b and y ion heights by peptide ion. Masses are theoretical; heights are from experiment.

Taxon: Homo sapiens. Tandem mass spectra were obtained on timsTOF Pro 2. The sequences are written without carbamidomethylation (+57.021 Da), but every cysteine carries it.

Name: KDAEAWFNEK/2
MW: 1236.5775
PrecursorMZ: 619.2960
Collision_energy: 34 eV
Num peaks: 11
444.209 805 b4+
537.267 999 y4+
701.325 546 b6+
723.346 500 y5+
794.383 546 y6+
848.394 731 b7+
923.426 759 y7+
962.437 555 b8+
994.463 213 y8+
1091.479 694 b9+
1109.490 574 y9+

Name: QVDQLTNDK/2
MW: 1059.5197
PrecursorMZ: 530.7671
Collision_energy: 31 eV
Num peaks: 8
343.161 266 b3+
471.220 357 b4+
477.230 999 y4+
590.314 610 y5+
718.373 246 y6+
833.400 688 y7+
914.421 500 b8+
932.468 409 y8+

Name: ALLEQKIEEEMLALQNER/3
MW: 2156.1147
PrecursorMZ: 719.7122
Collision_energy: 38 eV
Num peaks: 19
298.213 658 b3+
427.255 475 b4+
546.263 724 y4+
592.314 816 b10++
659.347 616 y5+
683.409 733 b6+
714.376 799 b12++
730.384 999 y6+
796.493 283 b7+
843.468 408 y7+
865.941 641 y14++
925.535 500 b8+
927.487 316 b16++
930.462 258 y15++
974.509 350 y8+
987.004 724 y16++
1054.578 549 b9+
1183.620 491 b10+
1314.661 425 b11+

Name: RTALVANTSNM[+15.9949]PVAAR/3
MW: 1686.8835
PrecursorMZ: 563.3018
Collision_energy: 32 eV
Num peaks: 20
317.193 500 y3+
329.193 425 b3+
330.679 597 y6++
414.240 385 b8++
416.262 643 y4+
442.277 103 b4+
513.314 787 y5+
541.346 999 b5+
588.296 390 b11++
612.383 626 b6+
660.350 304 y6+
686.356 350 b13++
726.426 626 b7+
774.393 551 y7+
827.473 603 b8+
861.425 494 y8+
914.505 161 b9+
962.472 310 y9+
1028.548 344 b10+
1175.584 299 b11+

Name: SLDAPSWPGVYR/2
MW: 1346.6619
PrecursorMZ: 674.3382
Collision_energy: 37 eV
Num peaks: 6
316.150 609 b3+
591.325 999 y5+
864.436 723 y7+
961.489 907 y8+
1032.526 494 y9+
1147.553 436 y10+

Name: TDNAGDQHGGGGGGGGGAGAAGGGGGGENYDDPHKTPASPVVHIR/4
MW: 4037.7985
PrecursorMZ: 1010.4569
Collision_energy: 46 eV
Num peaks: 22
574.210 503 b6+
619.743 999 b15++
712.283 804 b18++
719.917 300 y13++
740.793 248 b19++
776.312 353 b20++
811.831 586 b21++
839.328 781 b8+
840.341 518 b22++
897.363 406 b24++
925.873 541 b25++
975.573 398 y9+
1038.019 909 y18++
1066.530 473 y19++
1095.040 383 y20++
1152.062 601 y22++
1209.083 503 y24++
1244.602 263 y25++
1308.631 406 y27++
1352.521 278 b17+
1480.580 781 b19+
1622.654 376 b21+